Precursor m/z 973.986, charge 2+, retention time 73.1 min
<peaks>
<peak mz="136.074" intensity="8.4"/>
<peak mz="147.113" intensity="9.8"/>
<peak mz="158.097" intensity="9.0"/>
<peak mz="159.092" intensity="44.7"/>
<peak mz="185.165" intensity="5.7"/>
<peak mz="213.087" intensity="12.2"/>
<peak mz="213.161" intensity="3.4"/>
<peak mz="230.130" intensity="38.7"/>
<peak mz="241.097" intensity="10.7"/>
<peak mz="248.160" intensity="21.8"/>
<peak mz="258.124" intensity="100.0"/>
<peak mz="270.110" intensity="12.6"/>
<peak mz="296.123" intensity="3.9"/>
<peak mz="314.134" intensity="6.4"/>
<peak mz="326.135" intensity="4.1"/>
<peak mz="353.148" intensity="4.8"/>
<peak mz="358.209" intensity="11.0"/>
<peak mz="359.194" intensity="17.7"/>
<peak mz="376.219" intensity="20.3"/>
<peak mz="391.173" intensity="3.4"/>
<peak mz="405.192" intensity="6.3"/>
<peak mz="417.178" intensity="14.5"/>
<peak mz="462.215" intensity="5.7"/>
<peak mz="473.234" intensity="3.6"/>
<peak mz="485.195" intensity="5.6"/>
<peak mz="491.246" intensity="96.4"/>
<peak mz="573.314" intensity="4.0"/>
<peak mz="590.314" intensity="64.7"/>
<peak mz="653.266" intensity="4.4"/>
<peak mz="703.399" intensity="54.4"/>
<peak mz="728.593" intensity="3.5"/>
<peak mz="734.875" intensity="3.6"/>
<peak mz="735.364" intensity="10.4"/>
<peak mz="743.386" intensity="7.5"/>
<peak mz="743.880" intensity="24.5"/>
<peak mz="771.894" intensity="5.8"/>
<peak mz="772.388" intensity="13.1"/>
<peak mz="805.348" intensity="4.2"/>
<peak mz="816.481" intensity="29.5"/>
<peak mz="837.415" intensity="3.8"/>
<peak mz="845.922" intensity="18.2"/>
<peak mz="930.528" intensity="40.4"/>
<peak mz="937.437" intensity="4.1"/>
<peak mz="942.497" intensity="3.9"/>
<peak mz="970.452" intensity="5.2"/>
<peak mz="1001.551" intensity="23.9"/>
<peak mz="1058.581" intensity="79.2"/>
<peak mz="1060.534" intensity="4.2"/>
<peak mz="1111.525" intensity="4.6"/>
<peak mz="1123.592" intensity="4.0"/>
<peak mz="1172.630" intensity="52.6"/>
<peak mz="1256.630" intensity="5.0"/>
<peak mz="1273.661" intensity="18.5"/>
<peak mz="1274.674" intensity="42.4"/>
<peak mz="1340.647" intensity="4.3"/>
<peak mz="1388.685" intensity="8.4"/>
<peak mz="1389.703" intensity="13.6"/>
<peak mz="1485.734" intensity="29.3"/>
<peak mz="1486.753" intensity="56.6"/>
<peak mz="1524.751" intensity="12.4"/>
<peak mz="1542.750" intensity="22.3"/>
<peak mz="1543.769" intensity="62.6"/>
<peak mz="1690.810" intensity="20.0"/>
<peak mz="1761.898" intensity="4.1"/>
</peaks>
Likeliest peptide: WAFGPDTNGANLLVDQTK
Est. probability: 99%
Mods: none
Chemical formula: C87H131N23O28
Matched intensity: 72%
Backbone bonds with an ion: 16 of 17
Organism: Sordaria macrospora
Residues whose order the peaks leave open: W1-A2
Fragment ions:
m/z 258.12: b2
m/z 491.25: y4
m/z 1058.58: y10
m/z 590.31: y5
m/z 703.40: y6
m/z 1172.63: y11
m/z 159.09: immonium W
m/z 930.53: y8
m/z 230.13: a2
m/z 816.48: y7
m/z 1485.73: y14
m/z 1001.55: y9
m/z 1542.75: y15
m/z 248.16: y2
m/z 376.22: y3
m/z 1273.66: y12
m/z 359.19: y3-NH3
m/z 417.18: int. FGPD
m/z 270.11: int. GPD
m/z 1524.75: y15-H2O
m/z 213.09: int. PD
m/z 358.21: y3-H2O
m/z 147.11: y1
m/z 1388.69: y13
m/z 743.39: y14++
m/z 314.13: int. PDT
m/z 405.19: b3
m/z 771.89: y15++
m/z 185.17: int. LV-CO
m/z 462.22: b4
m/z 485.20: int. PDTNG
m/z 1256.63: y12-NH3
m/z 1340.65: b13-NH3
m/z 296.12: int. PDT-H2O
m/z 734.88: y14-NH3++
m/z 473.23: y4-H2O
m/z 213.16: int. LV

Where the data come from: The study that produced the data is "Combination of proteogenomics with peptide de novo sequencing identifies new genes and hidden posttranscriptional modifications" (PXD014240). organism=Sordaria macrospora. Digestion of the proteins employed trypsin.